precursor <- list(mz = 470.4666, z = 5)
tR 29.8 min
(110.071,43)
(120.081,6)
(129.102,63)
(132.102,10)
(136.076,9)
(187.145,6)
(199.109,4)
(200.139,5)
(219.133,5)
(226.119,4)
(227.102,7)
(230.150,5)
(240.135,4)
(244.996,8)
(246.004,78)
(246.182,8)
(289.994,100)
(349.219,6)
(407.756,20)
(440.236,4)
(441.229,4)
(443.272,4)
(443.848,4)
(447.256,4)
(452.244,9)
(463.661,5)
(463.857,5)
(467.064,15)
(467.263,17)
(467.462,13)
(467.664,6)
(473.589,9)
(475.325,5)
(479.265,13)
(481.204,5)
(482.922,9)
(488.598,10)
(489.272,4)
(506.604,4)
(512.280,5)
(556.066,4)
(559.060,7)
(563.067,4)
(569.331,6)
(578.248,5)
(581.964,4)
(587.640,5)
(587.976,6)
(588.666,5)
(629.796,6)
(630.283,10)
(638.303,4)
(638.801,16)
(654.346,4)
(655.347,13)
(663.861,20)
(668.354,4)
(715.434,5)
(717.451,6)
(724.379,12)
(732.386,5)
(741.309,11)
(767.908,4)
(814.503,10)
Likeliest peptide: KNSQKIDRLDGAHAPELTKKV
Match confidence: 90%
Modified residues: none
Elemental formula: C101H174N32O32
Precursor error: -0.2 ppm
Intensity explained: 31%
Bond coverage: 7 of 20
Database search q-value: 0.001
Protein: Glutaredoxin-3 (GLRX3, O76003)
Location: 92-112
Organism: Homo sapiens
Residues whose order the peaks leave open: K1-A12, T18-K19, K20-V21
Identified fragments: {"immonium H": 110.071, "b2-NH3": 226.119, "y2": 246.182, "y7++": 407.756, "y8++": 443.272, "precursor-NH3^5": 467.064, "precursor-NH3^5 isotope": 467.263, "precursor-NH3^5 2nd isotope": 467.462, "precursor-NH3^5 3rd isotope": 467.664, "y4": 475.325, "b13+++": 488.598, "b14+++": 512.280, "internal PELTK": 569.331, "b16+++": 587.640, "b16+++ isotope": 587.976, "b12-NH3++": 655.347, "b12++": 663.861, "y6": 717.451, "b13++": 732.386, "b14++": 767.908, "y7": 814.503}

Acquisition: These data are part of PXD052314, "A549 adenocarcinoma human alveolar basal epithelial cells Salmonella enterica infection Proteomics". Organisms in this study: Escherichia coli and Homo sapiens. Sample conditions: strain: A549; material: cells. Measurement was carried out with no protease digestion. Measured on Orbitrap Exploris 480 (HCD).